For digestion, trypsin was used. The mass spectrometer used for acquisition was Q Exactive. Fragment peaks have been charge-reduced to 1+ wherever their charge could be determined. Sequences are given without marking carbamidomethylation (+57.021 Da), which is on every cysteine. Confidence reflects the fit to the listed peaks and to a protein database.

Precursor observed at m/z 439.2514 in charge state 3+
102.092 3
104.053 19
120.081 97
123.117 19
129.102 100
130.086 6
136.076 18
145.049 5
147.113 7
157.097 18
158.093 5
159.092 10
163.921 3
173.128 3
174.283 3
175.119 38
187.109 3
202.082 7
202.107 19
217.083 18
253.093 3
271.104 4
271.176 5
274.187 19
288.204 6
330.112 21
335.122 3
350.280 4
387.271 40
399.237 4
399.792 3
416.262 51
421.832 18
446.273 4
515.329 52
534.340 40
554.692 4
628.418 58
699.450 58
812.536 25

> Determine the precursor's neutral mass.
Applying (m/z − 1.00728) × 3 yields 1314.732 Da.

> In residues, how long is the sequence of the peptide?
A total of 12 residues.

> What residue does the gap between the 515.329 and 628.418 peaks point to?
The difference is 113.089, which corresponds to leucine or isoleucine (L/I), residue mass 113.084.

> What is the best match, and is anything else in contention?
GVDTMLALVQLR
Confidence in the match: 0.99

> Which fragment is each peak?
129.10 (a2); 628.42 (y5); 699.45 (y6); 515.33 (y4); 416.26 (y3); 175.12 (y1); 812.54 (y7); 104.05 (immonium M); 217.08 (int(DT)); 157.10 (b2); 288.20 (y2); 271.18 (y2-NH3); 158.09 (y1-NH3); 399.24 (y3-NH3)